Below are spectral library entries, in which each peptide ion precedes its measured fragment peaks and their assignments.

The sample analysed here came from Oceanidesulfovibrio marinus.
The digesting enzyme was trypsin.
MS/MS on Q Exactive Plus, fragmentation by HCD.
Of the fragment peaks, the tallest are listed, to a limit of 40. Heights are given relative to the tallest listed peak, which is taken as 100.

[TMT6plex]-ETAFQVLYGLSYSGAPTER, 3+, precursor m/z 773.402
101.071 14 immonium Q
120.081 36 immonium F
136.076 88 immonium Y
175.119 30 y1
230.170 51 intact tag
334.176 15 int(LYG)
339.686 15
376.275 38
403.716 61
453.250 100
456.338 16
485.235 13 y4-NH3
489.360 13
502.262 54 y4
509.792 46
531.297 33 b3
539.339 31
555.409 24
573.302 14 y5
583.376 14
584.812 15
619.833 13
626.443 18
630.320 54 y6
670.378 17
678.365 23 b4
690.359 12
717.352 58 y7
741.471 20
806.424 90 b5
847.001 20
869.529 41
880.416 42 y8
905.493 82 b6
967.448 52 y9
1018.576 43 b7
1110.626 13
1137.552 33 y11
1238.659 12 b9
1300.615 21 y12
Match confidence: secure, 99%

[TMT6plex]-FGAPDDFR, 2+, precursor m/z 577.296
102.055 6
110.072 4
120.081 10 immonium F
136.076 3
158.092 5 y1-NH3
167.055 5
173.092 5
175.119 16 y1
176.160 3
221.084 7
230.170 29 intact tag
239.095 15
242.150 3
285.009 12
299.061 12
301.244 6
305.160 7 y2-NH3
322.187 100 y2
328.113 4 int(PDD)
349.243 3 a1
355.069 34
376.275 26
377.238 6 b1
384.726 3
415.036 4
418.995 5
434.260 5 b2
437.213 9 y3
471.313 7
505.295 15 b3
591.366 9
610.375 6
639.401 4
690.435 4
717.376 10 b5
739.418 5
768.445 4
832.403 35 b6
897.488 7
996.459 5
Match confidence: secure, 99%